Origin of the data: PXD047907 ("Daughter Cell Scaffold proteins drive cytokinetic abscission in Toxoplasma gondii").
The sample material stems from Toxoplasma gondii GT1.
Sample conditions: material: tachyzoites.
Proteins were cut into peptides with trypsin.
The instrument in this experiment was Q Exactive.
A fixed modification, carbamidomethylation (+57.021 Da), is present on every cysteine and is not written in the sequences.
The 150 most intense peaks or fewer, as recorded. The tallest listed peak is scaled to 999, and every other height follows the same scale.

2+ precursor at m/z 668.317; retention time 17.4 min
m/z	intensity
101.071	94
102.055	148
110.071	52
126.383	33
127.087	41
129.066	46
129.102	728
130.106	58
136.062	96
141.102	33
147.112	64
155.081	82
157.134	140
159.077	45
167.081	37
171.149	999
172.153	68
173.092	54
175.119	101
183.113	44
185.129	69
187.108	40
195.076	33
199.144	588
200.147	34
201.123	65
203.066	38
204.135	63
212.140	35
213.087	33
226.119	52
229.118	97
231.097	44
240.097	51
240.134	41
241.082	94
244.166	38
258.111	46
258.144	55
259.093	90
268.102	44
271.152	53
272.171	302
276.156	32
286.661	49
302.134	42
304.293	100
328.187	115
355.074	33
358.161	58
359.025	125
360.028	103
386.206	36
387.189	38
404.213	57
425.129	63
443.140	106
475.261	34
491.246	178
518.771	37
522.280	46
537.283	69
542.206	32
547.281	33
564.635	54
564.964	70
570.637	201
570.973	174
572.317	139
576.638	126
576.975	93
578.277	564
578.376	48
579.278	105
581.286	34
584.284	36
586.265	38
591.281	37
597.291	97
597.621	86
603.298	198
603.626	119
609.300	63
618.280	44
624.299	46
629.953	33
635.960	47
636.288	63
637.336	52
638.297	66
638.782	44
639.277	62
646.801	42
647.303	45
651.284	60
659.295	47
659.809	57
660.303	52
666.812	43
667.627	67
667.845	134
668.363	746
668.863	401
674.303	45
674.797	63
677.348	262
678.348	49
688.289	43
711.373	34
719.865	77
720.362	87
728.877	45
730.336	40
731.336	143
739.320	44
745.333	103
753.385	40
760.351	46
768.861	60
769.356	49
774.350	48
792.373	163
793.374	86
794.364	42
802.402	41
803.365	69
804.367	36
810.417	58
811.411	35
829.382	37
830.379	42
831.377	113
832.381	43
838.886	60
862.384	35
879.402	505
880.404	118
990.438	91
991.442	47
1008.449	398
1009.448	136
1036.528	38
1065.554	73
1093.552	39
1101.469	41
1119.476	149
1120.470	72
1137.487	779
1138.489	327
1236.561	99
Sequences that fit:
- VVEESDVSSQEK	very strong
Molecular formula: C54H90N14O25
Bonds covered: 11 of 11
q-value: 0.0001
Species: Toxoplasma gondii
Precursor neutral mass: 1334.619 Da
Residues the ladder does not order: none
Peak labels: 147.112: y1; 276.156: y2; 404.213: y3; 491.246: y4; 578.277: y5; 677.348: y6; 792.373: y7; 879.402: y8; 1008.449: y9; 1137.487: y10; 1236.561: y11; 199.144: b2; 328.187: b3; 659.295: b6; 129.102: y1-H2O; 258.144: y2-H2O; 386.206: y3-H2O; 387.189: y3-NH3; 862.384: y8-NH3; 990.438: y9-H2O; 1119.476: y10-H2O; 171.149: a2; 659.809: parent-NH3++; 187.108: VS internal; 201.123: VE-CO internal; 203.066: SD internal; 229.118: VE internal; 231.097: EE-CO internal; 241.082: EE-H2O internal; 259.093: EE internal; 302.134: SDV internal; 358.161: VEE internal; 101.071: imm Q; 102.055: imm E; 130.106: y1-H2O M+1; 172.153: a2 M+1; 200.147: b2 M+1; 579.278: y5 M+1; 678.348: y6 M+1; 793.374: y7 M+1; 880.404: y8 M+1; 991.442: y9-H2O M+1; 1009.448: y9 M+1; 1120.470: y10-H2O M+1; 1138.489: y10 M+1